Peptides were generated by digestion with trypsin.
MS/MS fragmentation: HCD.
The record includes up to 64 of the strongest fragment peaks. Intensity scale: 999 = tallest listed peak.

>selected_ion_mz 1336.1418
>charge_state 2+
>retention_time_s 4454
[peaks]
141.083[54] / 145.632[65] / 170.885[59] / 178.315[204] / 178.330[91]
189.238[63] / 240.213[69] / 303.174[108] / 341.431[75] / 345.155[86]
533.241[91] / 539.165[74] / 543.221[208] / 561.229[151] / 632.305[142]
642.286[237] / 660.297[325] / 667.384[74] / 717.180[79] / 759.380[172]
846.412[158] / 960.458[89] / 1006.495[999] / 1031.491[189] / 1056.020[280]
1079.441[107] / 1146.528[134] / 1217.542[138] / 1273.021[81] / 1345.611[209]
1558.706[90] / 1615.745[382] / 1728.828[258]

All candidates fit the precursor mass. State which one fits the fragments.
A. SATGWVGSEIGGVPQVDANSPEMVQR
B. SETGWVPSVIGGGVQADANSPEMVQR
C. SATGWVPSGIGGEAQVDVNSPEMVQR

B.

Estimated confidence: confident, 99%
Assigned peaks: y2 303.17, int. TGW 345.16, b5-18 543.22, b5 561.23, a6 632.31, b6-18 642.29, b6 660.30, y6 759.38, y7 846.41, y8 960.46, y20^2+ 1006.50, y9 1031.49, y21^2+ 1056.02, y10 1146.53, y12 1345.61, y16 1615.75, y17 1728.83